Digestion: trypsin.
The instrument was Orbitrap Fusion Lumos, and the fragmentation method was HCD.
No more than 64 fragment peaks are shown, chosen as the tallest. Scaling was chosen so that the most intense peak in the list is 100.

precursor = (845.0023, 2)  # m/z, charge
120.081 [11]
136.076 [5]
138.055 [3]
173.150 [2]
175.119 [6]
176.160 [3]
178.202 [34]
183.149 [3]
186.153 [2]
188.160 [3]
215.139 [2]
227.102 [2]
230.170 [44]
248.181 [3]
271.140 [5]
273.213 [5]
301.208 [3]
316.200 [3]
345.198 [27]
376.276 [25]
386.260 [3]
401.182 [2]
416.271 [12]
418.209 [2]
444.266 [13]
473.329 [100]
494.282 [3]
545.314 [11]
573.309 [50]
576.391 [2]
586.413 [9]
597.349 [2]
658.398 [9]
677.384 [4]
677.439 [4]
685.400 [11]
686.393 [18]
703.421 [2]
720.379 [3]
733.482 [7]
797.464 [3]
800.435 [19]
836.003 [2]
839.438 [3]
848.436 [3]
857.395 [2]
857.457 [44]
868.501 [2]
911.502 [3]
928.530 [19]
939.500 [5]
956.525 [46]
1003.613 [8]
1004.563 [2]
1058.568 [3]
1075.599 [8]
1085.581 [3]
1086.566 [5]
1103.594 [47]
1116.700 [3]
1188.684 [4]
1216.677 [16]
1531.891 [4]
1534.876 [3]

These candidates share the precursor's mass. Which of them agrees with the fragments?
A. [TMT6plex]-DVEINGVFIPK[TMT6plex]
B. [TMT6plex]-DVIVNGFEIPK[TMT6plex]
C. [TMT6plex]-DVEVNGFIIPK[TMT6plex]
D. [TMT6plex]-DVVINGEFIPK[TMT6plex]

(A)
Matching b and y ions: 15 for A, 7 for B, 9 for C and 9 for D.

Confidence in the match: firm
Fragment assignments: 473.329 [y(2)], 573.309 [b(3)], 1103.594 [b(8)], 956.525 [b(7)], 857.457 [b(6)], 230.170 [whole tag], 345.198 [b(1)], 376.276 [y(1)], 928.530 [a(7)], 800.435 [b(5)], 686.393 [b(4)], 1216.677 [b(9)], 444.266 [b(2)], 416.271 [a(2)], 545.314 [a(3)], 120.081 [Imm-F], 586.413 [y(3)], 658.398 [a(4)], 1003.613 [y(7)], 1075.599 [a(8)], 733.482 [y(4)], 939.500 [b(7)-NH3], 271.140 [internal NGV], 1086.566 [b(8)-NH3], 1188.684 [a(9)], 1085.581 [b(8)-H2O], 1116.700 [y(8)], 418.209 [internal NGVF], 836.003 [precursor-H2O++]